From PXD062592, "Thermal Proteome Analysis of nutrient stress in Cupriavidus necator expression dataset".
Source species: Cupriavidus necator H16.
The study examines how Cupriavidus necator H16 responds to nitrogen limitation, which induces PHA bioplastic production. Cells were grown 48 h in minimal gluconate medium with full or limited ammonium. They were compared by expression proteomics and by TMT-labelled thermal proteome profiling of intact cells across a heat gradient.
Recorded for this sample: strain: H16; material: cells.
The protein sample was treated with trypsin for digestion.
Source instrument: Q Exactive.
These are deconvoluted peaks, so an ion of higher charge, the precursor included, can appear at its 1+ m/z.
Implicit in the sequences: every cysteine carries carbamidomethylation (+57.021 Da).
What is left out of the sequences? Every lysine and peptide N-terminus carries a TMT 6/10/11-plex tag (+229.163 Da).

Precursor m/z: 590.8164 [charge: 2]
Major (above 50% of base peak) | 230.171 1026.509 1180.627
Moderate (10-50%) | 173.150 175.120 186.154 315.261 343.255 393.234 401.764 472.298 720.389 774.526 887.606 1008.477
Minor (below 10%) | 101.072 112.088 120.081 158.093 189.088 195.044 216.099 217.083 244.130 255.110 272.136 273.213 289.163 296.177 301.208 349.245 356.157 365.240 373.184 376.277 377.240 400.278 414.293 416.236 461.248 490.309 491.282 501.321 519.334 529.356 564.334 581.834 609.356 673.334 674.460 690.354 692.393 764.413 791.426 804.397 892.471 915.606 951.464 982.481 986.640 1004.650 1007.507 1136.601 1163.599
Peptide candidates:
#1 FNTQATNR, very strong, 99%
Monoisotopic mass: 1179.6199 Da
Mass error: -1.4 ppm
Intensity explained: 46%
Protein: Lysozyme C (LYZ, P00698)
Protein positions: 56-63
Precursor neutral mass: 1179.618 Da
Ions assigned:
- 101.072: imm. Q
- 112.088: imm. R-NH3
- 120.081: imm. F
- 158.093: y1-NH3
- 175.120: y1
- 230.171: whole tag
- 272.136: y2-NH3
- 289.163: y2
- 349.245: a1
- 373.184: y3-NH3
- 377.240: b1
- 461.248: y4
- 491.282: b2
- 564.334: a3
- 673.334: y6-NH3
- 690.354: y6
- 692.393: a4
- 720.389: b4
- 791.426: b5
- 804.397: y7
- 892.471: b6
- 1180.627: parent